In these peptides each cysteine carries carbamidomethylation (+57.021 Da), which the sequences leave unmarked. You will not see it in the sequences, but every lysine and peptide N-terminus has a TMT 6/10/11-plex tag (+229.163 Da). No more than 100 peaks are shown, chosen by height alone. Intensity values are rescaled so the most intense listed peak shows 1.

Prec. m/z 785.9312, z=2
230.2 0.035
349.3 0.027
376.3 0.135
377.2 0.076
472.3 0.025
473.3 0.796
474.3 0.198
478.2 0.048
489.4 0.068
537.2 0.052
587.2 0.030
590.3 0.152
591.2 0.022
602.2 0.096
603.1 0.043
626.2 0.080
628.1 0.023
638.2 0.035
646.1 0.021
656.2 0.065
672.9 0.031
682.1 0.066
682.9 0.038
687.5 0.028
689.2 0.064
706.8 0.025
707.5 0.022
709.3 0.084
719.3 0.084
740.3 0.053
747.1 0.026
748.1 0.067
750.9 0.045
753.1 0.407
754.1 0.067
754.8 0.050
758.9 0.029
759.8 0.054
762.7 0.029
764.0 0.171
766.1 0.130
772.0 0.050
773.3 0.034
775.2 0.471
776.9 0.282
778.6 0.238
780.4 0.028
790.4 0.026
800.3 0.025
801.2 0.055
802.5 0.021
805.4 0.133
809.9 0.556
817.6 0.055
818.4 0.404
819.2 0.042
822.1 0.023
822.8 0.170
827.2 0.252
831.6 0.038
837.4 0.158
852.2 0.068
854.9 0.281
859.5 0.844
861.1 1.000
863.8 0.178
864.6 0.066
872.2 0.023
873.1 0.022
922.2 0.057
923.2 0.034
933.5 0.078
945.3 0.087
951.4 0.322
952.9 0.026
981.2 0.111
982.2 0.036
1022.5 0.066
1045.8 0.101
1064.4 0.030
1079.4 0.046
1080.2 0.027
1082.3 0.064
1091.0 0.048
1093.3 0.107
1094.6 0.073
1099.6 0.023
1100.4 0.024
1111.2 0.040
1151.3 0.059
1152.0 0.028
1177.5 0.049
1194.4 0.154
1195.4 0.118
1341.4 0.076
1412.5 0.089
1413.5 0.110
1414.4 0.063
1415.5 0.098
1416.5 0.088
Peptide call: FTCDVETLK, probability 99%
Chemical formula: C64[13C]8H117N13[15N]2O21S | Calculated mass: 1569.8478 Da | Matched intensity: 20% | Organism: Mus musculus
Peak identities: 376.3 -> y1; 472.3 -> y2-17; 478.2 -> b2; 590.3 -> y3; 591.2 -> y3 isotope; 638.2 -> b3; 719.3 -> y4; 753.1 -> b4; 754.1 -> b4 isotope; 776.9 -> precursor-18^2+; 800.3 -> y5-18; 818.4 -> y5; 819.2 -> y5 isotope; 852.2 -> b5; 981.2 -> b6; 982.2 -> b6 isotope; 1082.3 -> b7; 1093.3 -> y7; 1194.4 -> y8

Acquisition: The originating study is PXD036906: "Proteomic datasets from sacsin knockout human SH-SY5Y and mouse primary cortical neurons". The origin of the sample is Mus musculus. Digestion of the proteins employed trypsin. Precursors were fragmented using CID. Fragment masses are of low resolution, good to about 0.5 m/z.